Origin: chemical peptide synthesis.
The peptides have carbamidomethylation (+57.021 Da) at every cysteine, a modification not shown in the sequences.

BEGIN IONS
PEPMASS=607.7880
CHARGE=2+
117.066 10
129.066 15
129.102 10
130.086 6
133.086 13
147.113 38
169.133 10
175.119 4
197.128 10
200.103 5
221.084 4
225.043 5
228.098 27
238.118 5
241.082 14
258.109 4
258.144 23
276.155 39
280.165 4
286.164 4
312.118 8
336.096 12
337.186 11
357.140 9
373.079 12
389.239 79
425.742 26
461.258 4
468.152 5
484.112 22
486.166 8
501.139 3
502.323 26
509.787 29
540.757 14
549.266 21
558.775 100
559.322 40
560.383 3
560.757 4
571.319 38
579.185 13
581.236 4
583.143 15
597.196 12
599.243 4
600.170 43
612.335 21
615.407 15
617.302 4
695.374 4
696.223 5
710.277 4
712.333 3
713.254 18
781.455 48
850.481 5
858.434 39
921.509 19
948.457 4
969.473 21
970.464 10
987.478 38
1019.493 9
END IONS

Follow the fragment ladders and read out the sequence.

The precursor sits at m/z 607.7880 with charge 2+, so the neutral mass is 1213.561 Da.

y series | from C-terminus | start H2O + H+ (19.018):
y1 147.113: +128.095 = K
y2 276.155: +129.042 = E
y3 389.239: +113.084 = L/I
y4 502.323: +113.084 = L/I
y5 615.407: +113.084 = L/I
y6 858.434: +243.027 = Y(+79.97)
y7 987.478: +129.044 = E
Delta (MH+ - last y): 227.09 = an open gap

b ions, from the N-terminus, starting at a proton (1.007):
b ion 228.098: +227.091 = an open gap
b ion 357.140: +129.042 = E
b ion 600.170: +243.030 = Y(+79.97)
b ion 713.254: +113.084 = L/I

Partial sequence: [227.091]EY(ph)LLLEK. Any L could be I.

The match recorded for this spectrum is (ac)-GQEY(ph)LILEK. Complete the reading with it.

227.091 Da is (ac)-GQ, whose residues add up to 227.091.
Its calculated mass is 1213.563 Da, and the precursor gives 1213.561.

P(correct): 0.99
Matched peaks:
147.113 → y1
276.155 → y2
389.239 → y3
502.323 → y4
615.407 → y5
858.434 → y6
987.478 → y7
228.098 → b2
357.140 → b3
600.170 → b4
713.254 → b5
129.102 → y1-18
130.086 → y1-17
258.144 → y2-18
969.473 → y7-18
549.266 → y8-18(2+)
583.143 → b4-17
696.223 → b5-17
200.103 → a2
258.109 → QE internal
373.079 → EY(ph) internal
468.152 → EY(ph)L-18 internal
486.166 → EY(ph)L internal
501.139 → QEY(ph) internal
599.243 → EY(ph)LI internal
970.464 → y7-18 13C